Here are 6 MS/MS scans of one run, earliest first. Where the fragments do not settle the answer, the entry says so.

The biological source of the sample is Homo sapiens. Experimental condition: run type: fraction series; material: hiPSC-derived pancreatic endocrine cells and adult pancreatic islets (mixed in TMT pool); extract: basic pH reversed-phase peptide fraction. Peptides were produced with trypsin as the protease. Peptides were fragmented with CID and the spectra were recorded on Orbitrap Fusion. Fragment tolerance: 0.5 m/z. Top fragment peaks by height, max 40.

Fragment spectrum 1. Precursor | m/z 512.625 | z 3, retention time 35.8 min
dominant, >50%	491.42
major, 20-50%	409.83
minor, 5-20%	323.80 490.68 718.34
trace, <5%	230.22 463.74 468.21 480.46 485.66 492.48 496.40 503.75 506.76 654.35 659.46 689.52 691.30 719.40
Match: [TMT6plex]-LM[Oxidation]LDGDRNK[TMT6plex] (90%)
Protein's organism: Homo sapiens
Observed mass: 1534.853 Da
Peaks accounted for:
ion	m/z
y_5++	409.83

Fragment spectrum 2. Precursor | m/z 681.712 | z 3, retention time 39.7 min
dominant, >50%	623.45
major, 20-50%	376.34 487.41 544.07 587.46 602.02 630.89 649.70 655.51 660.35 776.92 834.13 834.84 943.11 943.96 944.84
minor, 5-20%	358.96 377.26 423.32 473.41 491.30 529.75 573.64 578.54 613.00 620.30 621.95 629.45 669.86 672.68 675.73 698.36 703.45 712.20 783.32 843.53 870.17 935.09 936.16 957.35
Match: [TMT6plex]-K[TMT6plex]EEQLSSYEDK[TMT6plex] (99%)
Protein's organism: Homo sapiens
Observed mass: 2042.114 Da
Peaks accounted for:
ion	m/z
y_9-H2O++	655.51
b_4++	487.41
b_5++	544.07
b_10++	834.84
b_7++	630.89
y_1	376.34
b_1 or b_6++	587.46
b_9++	776.92
y_6	957.35
y_3	620.30
b_7-H2O++	621.95
b_3++	423.32
y_4	783.32
y_2	491.30
b_8-H2O++	703.45
precursor-H2O+++	675.73
b_6-H2O++	578.54
b_2-H2O	698.36
y_1 iso1	377.26
b_8++	712.20

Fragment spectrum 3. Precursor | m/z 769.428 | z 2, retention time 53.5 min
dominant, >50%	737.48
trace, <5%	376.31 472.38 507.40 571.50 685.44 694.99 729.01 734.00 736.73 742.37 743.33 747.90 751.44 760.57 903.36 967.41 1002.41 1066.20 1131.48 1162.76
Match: [TMT6plex]-LEVNM[Oxidation]QAMK[TMT6plex] (85%); or [TMT6plex]-LEVNMQAM[Oxidation]K[TMT6plex] (5%)
The peaks do not settle the modification site.
Protein's organism: Homo sapiens
Observed mass: 1536.841 Da
Peaks accounted for for the leading candidate:
ion	m/z
precursor-H2O++	760.57
b_2	472.38
y_1	376.31
b_4	685.44
y_2	507.40

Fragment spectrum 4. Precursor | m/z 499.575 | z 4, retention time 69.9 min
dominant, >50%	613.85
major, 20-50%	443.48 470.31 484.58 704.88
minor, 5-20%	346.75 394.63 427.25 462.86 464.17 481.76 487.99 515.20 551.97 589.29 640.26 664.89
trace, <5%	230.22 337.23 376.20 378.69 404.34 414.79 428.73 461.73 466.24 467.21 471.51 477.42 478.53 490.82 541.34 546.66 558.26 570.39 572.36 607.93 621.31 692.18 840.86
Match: [TMT6plex]-LK[TMT6plex]GVGDSFK[TMT6plex]K[TMT6plex] (85%)
Protein's organism: Homo sapiens
Observed mass: 1994.271 Da
Peaks accounted for:
ion	m/z
y_4++	484.58
b_6++	515.20
y_6++	570.39
y_1	376.20

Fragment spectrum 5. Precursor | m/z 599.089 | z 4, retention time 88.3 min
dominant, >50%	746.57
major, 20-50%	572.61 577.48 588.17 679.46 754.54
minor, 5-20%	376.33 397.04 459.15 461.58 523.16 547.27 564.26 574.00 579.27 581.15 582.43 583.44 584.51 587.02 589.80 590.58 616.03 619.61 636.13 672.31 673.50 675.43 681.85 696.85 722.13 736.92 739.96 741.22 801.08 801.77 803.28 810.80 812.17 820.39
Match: [TMT6plex]-QTK[TMT6plex]VEGELEEMERK[TMT6plex] (99%)
Protein's organism: Homo sapiens
Observed mass: 2392.327 Da
Peaks accounted for:
ion	m/z
b_9++	736.92
y_1	376.33
b_7++	616.03
b_2	459.15
y_10++	739.96
y_9++	675.43
y_7++	582.43
b_8++	672.31
b_10++	801.77

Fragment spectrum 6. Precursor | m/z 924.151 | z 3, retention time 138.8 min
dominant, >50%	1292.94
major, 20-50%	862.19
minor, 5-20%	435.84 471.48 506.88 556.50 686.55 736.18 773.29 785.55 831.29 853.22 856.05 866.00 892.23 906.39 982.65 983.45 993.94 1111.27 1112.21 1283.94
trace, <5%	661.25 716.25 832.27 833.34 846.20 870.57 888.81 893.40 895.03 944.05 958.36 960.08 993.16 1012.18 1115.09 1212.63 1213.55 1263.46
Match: [TMT6plex]-MELQQQQQQVVQLEGLENATAR (60%)
Observed mass: 2769.431 Da
Peaks accounted for:
ion	m/z
b_10++	736.18
b_17-H2O++	1111.27
b_13++	906.39
y_8	831.29
b_11++	785.55
b_19++	1212.63
y_6	661.25
y_8 iso1	832.27